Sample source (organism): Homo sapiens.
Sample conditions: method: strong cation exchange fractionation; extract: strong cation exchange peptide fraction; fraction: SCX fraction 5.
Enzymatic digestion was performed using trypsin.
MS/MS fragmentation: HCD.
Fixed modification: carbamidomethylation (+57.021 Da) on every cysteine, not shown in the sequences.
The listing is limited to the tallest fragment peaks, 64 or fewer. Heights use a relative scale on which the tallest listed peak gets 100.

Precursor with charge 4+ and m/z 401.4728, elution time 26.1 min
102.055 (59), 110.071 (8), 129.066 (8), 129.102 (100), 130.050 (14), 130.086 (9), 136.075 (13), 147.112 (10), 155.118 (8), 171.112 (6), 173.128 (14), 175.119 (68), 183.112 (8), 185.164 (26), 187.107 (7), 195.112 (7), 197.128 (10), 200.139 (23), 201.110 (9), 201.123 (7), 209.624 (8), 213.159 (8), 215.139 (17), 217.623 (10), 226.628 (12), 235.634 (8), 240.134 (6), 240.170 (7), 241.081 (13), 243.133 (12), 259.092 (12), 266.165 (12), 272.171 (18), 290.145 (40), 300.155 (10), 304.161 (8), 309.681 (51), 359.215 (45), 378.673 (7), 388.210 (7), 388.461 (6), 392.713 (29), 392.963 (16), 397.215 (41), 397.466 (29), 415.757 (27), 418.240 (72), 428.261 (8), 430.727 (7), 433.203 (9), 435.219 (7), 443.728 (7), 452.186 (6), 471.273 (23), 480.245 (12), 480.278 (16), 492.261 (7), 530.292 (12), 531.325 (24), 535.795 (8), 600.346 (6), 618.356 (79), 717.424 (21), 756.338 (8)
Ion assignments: 175.119 -> y_1 +R, 290.145 -> y_2 +D, 418.240 -> y_3 +K, 209.624 -> y_3 2+, 531.325 -> y_4 +L, 266.165 -> y_4 2+, 618.356 -> y_5 +S, 309.681 -> y_5 2+, 717.424 -> y_6 +V, 359.215 -> y_6 2+, 415.757 -> y_7 2+ +L, 480.278 -> y_8 2+ +E, 492.261 -> y_12 3+, 129.102 -> b_2 2+ +KK, 443.728 -> b_7 2+, 201.110 -> y_3-NH3 2+, 600.346 -> y_5-H2O, 471.273 -> y_8-H2O 2+, 535.795 -> y_9-H2O 2+, 240.170 -> b_2-NH3, 756.338 -> b_6-NH3, 378.673 -> b_6-NH3 2+, 435.219 -> b_7-NH3 2+, 397.215 -> precursor-NH3 4+, 173.128 -> internal SL-CO, 183.112 -> internal SL-H2O, 185.164 -> internal LV-CO, 187.107 -> internal VS, 201.123 -> internal SL, 213.159 -> internal LV, 215.139 -> internal EL-CO, 241.081 -> internal EE-H2O, 243.133 -> internal EL, 259.092 -> internal EE, 102.055 -> immonium E, 397.466 -> precursor-NH3 4+ isotope
Best candidate: KKEEEELVSLKDR
Estimated confidence: 99%
Elemental formula: C68H119N19O25
Calculated mass: 1601.8625 Da
Mass error: -0.2 ppm
Share of listed intensity explained: 75%
Cleavages seen: 10 of 12
Protein match: Troponin T, cardiac muscle (TNNT2, P45379)
Protein positions: 124-136
Order not fixed by the main ion series: none